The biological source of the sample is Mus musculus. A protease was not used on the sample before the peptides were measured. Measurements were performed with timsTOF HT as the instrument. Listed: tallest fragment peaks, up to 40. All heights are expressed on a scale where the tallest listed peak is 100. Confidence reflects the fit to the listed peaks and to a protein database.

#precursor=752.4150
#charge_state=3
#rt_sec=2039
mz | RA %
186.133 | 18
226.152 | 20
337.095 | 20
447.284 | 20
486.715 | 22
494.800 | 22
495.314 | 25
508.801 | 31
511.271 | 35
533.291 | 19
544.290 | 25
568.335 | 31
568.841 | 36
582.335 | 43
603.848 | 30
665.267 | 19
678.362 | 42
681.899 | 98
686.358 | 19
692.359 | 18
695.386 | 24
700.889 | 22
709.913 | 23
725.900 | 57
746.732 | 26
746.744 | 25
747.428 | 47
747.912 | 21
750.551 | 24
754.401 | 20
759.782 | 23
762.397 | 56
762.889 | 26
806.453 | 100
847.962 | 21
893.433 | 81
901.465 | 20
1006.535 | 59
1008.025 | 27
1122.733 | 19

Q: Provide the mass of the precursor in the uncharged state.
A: 2254.223 Da, where the mass equals 3 times (m/z − 1.00728).

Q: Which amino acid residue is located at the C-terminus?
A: K, lysine.

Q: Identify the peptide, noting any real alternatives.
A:
#1 SSRFLSKPIFAKMAFWNPK [0.99]

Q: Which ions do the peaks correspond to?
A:
m/z 508.801: b9(2+)
m/z 511.271: y8(2+)
m/z 544.290: y4
m/z 582.335: b10(2+)
m/z 678.362: b6
m/z 681.899: b12(2+)
m/z 746.732: precursor-17(3+)
m/z 747.428: b13(2+)
m/z 762.397: y6
m/z 806.453: b7
m/z 847.962: b15-17(2+)
m/z 893.433: y7
m/z 1006.535: b17(2+)